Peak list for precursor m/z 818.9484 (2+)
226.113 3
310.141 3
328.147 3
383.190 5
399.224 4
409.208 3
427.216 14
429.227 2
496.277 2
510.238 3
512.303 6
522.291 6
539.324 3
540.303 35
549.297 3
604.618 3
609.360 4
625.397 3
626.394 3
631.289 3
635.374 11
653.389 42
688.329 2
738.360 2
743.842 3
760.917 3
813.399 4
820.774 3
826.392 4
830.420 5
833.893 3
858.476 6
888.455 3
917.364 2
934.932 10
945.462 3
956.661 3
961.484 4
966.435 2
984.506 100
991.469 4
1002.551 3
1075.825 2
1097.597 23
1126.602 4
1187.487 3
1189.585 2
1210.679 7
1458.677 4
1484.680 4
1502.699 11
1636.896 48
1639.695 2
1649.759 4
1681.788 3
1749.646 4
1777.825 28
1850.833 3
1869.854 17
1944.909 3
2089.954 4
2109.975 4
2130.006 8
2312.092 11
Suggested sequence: PQ(+0.98)TVILPGPAPWGFR
Conf.: fair, 80%
Lower-ranked matches: other (speculative, 20%)
Precursor neutral mass: 1635.882 Da
Identified fragments:
m/z 310.14: b3-H2O
m/z 328.15: b3
m/z 399.22: a4
m/z 409.21: b4-H2O
m/z 427.22: b4
m/z 522.29: b5-H2O
m/z 540.30: b5
m/z 549.30: y10²⁺
m/z 635.37: b6-H2O
m/z 653.39: b6
m/z 813.40: y7-NH3
m/z 830.42: y7
m/z 984.51: y9
m/z 1097.60: y10
m/z 1210.68: y11
m/z 1636.90: precursor

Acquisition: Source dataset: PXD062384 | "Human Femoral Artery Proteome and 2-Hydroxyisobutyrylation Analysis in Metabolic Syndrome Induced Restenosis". Organism: Homo sapiens. The peptides result from digestion with trypsin. The instrument in this experiment was timsTOF Pro. Processing: isotope clusters collapsed and converted to charge 1; other peaks left as measured.